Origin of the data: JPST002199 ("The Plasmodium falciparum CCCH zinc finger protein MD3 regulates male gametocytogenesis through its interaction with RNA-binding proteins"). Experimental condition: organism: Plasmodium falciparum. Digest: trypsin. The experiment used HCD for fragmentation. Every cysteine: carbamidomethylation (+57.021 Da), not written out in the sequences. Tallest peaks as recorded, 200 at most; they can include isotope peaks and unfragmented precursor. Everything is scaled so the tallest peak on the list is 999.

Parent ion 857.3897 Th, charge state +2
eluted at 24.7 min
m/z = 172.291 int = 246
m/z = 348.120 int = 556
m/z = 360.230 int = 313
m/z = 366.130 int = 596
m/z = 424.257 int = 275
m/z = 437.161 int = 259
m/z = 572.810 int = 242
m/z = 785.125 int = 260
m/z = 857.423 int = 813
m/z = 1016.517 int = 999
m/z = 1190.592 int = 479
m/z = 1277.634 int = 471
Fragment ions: 360.230: y3, 1016.517: y9, 1190.592: y11, 1277.634: y12, 366.130: b3, 437.161: b4, 348.120: b3-H2O
Match: DSYASSSPSMNNINVK (prob. 0.90)
Mods: none | Formula: C70H112N20O28S | Share of listed intensity explained: 67% | Bonds covered: 5 of 15 | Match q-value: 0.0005 | Neutral mass: 1712.765 Da | Order not shown by the fragments: D1-Y3, P8-I13, N14-K16